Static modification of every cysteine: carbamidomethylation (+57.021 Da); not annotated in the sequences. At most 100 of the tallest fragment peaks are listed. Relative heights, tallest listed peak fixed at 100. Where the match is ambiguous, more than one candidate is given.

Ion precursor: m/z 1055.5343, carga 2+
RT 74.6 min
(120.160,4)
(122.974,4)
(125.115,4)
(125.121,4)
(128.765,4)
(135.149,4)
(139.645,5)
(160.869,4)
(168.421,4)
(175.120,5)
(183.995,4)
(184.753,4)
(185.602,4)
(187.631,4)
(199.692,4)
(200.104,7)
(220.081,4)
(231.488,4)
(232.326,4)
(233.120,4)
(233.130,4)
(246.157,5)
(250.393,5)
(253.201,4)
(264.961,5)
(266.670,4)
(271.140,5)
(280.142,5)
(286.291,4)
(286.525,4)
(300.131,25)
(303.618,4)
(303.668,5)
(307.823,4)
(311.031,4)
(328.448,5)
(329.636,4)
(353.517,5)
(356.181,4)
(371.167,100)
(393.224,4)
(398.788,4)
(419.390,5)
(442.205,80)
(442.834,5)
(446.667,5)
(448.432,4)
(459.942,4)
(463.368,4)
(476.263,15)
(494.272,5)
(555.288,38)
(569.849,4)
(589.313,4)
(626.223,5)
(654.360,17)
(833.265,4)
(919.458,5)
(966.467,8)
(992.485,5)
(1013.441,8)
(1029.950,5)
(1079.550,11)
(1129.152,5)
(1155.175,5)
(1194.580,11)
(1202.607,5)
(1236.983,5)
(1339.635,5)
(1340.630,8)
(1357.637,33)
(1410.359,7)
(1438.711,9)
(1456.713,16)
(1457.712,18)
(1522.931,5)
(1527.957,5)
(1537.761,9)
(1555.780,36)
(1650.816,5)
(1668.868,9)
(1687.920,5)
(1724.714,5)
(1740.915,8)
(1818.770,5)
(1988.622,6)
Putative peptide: [Carbamyl]-GAQAAIVVYDITNQETFAR (99%)
Formula: C92H144N26O31 | Backbone bonds with an ion: 13 of 18 | From protein: Ras-related protein Rab-5B (RAB5B, P61020) | Residues: 92-110
Fragment assignments:
  175.120 y1
  200.104 int AQ
  246.157 y2
  271.140 int AQA
  300.131 b3
  371.167 b4
  393.224 y3
  442.205 b5
  476.263 y4-H2O
  494.272 y4
  555.288 b6
  654.360 b7
  966.467 y8
  1079.550 y9
  1194.580 y10
  1339.635 y11-H2O
  1340.630 y11-NH3
  1357.637 y11
  1438.711 y12-H2O
  1456.713 y12
  1457.712 y12 iso1
  1537.761 y13-H2O
  1555.780 y13
  1668.868 y14

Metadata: organism=Homo sapiens. Conditions of this sample: clinical group: histologically normal; time: adult; material: CD4+ T cells; extract: basic reversed-phase peptide fractionation; method: basic reversed-phase fractionation, LTQ Orbitrap Elite; fraction: 24. Cleaved with trypsin. Ions fragmented via HCD.